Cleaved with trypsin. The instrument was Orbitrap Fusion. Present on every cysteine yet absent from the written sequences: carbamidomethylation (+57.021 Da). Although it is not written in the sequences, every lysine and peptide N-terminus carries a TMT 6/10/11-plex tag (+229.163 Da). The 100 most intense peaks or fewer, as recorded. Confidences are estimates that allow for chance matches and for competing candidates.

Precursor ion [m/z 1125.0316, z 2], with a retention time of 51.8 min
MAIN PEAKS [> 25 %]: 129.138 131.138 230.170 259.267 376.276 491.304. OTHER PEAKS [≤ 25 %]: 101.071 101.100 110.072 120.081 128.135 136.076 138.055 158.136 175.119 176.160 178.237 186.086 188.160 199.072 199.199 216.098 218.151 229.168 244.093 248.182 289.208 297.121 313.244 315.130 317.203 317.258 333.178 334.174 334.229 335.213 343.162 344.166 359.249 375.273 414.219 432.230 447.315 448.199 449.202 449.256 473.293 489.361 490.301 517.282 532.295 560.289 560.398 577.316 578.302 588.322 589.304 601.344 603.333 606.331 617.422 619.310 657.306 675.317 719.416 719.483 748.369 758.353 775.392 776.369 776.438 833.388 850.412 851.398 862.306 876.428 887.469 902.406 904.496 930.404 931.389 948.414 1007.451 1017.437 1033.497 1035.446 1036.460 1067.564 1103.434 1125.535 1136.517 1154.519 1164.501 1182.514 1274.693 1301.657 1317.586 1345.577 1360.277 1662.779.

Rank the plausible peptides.
SDQDTGN(+0.98)SFYQGLN(+0.98)DK (high)

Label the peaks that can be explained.
| m/z | ion |
|---|---|
| 129.138 | tag reporter |
| 131.138 | tag reporter |
| 230.170 | cleaved tag |
| 491.304 | y2 |
| 376.276 | y1 |
| 675.317 | b4 |
| 432.230 | b2 |
| 948.414 | b7 |
| 606.331 | y3 |
| 776.438 | y5 |
| 244.093 | int DQ |
| 1035.446 | b8 |
| 317.203 | b1 |
| 560.289 | b3 |
| 833.388 | b6 |
| 532.295 | a3 |
| 776.369 | b5 |
| 289.208 | a1 |
| 1301.657 | y9 |
| 1182.514 | b9 |
| 748.369 | a5 |
| 216.098 | int DQ-28 |
| 1017.437 | b8-18 |
| 136.076 | imm Y |
| 887.469 | y6-17 |
| 1007.451 | a8 |
| 589.304 | y3-17 |
| 1154.519 | a9 |
| 719.416 | y4 |
| 930.404 | b7-18 |
| 1345.577 | b10 |
| 1067.564 | y7 |
| 904.496 | y6 |
| 186.086 | int QG |
| 1317.586 | a10 |
| 758.353 | b5-18 |
| 931.389 | b7-17 |
| 359.249 | y1-17 |
| 120.081 | imm F |
| 473.293 | y2-18 |
| 1164.501 | b9-18 |
| 588.322 | y3-18 |
| 128.135 | tag reporter |
| 414.219 | b2-18 |
| 657.306 | b4-18 |
| 101.071 | imm Q |

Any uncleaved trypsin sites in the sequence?
No missed cleavages.

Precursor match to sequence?
A theoretical m/z of 1125.0341 puts the error at -2.3 ppm.

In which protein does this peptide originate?
Oligopeptidase PepF (pepF, O31605), residues 148 to 163.